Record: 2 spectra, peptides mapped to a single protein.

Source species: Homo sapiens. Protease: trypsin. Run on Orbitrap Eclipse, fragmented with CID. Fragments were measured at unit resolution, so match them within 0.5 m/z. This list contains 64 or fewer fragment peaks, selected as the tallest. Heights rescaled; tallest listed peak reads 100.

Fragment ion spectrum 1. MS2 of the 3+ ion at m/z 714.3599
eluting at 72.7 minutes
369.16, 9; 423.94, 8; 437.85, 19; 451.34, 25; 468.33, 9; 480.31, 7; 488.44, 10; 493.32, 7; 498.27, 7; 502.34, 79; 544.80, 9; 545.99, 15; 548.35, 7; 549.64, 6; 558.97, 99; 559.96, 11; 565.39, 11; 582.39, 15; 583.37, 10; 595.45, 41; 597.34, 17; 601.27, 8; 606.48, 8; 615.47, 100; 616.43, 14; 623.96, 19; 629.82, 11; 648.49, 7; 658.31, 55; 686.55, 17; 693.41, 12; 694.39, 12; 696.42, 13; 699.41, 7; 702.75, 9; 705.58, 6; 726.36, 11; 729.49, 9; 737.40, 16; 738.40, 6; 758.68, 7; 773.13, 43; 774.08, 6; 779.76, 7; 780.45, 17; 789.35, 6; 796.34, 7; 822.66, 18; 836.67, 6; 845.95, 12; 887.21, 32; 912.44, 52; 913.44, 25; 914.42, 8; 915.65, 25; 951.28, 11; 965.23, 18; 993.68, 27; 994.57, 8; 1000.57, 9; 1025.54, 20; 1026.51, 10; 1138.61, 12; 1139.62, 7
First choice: [TMTpro]-YPGDHELLWEVEGVGH - near certain
Explained peaks:
mz,ion
369.16,y4+
437.85,b5++
468.33,b1+
480.31,y5-H2O+
498.27,y5+
502.34,b6++
558.97,b7++ or y15+++
565.39,b2+
597.34,y6+
606.48,b8-H2O++
615.47,b8++
699.41,b9-H2O++
702.75,y12++
726.36,y7+
737.40,b4+
738.40,b4+ M+1
773.13,b10++
822.66,b11++
887.21,b12++
912.44,y8+
913.44,y8+ M+1
915.65,b13++
965.23,b14++
993.68,b15++
1025.54,y9+
1026.51,y9+ M+1
1138.61,y10+
1139.62,y10+ M+1

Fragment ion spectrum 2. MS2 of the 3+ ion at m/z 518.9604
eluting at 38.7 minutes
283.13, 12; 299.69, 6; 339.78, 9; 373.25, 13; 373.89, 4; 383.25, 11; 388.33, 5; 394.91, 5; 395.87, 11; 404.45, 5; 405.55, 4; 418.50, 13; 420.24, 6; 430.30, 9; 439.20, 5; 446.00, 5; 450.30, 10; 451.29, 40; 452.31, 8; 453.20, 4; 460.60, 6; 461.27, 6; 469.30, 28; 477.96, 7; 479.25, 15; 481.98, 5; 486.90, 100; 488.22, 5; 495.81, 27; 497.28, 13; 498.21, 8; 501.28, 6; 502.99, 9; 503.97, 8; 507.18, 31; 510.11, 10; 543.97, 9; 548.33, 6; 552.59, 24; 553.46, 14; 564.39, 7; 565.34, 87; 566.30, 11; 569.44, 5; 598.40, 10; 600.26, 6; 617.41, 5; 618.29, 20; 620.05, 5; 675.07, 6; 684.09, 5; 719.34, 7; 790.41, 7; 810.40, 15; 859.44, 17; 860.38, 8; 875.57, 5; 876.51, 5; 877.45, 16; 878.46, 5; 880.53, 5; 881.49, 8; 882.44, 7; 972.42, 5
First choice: TSQTSLTASINK[TMTpro] - near certain
Explained peaks:
mz,ion
283.13,y2++
339.78,y3++
383.25,y4++
395.87,b8++
430.30,b9-H2O++
439.20,b9++
451.29,y1+
452.31,y1+ M+1
469.30,y6++
486.90,b10-H2O++
488.22,b5-NH3+
495.81,b10++
543.97,b11-H2O++
548.33,y2-NH3+
565.34,y2+
566.30,y2+ M+1
569.44,y8++
600.26,b6-H2O+
618.29,b6+
620.05,y9++
684.09,y10++
719.34,b7+
790.41,b8+
859.44,b9-H2O+
877.45,b9+
878.46,b9+ M+1

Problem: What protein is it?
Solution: Soluble lamin-associated protein of 75 kDa (FAM169A, Q9Y6X4).

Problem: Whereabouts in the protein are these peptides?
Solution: YPGDHELLWEVEGVGH (232-247), TSQTSLTASINK (357-368).

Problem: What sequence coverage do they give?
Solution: 28 of 670 residues; coverage 4%.